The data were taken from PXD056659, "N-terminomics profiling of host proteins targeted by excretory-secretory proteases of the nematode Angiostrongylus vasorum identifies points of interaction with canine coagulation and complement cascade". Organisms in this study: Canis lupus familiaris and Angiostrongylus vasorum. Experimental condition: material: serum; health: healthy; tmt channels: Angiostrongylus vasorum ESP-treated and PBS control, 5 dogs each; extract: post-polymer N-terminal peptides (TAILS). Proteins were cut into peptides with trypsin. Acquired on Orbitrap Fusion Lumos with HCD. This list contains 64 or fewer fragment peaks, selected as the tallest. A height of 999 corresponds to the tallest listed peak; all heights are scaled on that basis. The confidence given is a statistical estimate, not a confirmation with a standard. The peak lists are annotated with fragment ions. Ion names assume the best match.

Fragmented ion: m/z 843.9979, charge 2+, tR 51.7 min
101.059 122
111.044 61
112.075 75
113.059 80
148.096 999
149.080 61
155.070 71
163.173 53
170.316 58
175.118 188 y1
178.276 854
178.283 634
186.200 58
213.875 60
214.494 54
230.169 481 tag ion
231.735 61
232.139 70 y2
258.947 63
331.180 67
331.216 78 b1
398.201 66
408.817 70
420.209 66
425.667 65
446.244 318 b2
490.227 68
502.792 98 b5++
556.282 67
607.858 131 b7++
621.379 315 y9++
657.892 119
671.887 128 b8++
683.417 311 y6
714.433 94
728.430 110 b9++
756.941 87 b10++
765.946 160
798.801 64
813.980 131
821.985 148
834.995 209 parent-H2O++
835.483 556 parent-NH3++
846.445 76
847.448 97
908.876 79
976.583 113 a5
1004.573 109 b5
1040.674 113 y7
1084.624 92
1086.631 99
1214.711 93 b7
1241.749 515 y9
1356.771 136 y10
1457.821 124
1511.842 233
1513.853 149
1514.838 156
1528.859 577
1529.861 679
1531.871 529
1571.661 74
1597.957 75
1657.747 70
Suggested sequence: [+229.1629]-TDSNK[+229.1629]PLQLGR
Confidence: near certain
PTMs: a TMT 6/10/11-plex tag on the N-terminus and a TMT 6/10/11-plex tag on K5
Formula: C67[13C]8H129N19[15N]2O22
Share of listed intensity explained: 35%
Bond coverage: 8 of 10
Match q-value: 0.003
Precursor neutral mass: 1685.981 Da
Residues the ladder does not order: S3-N4, P6-L7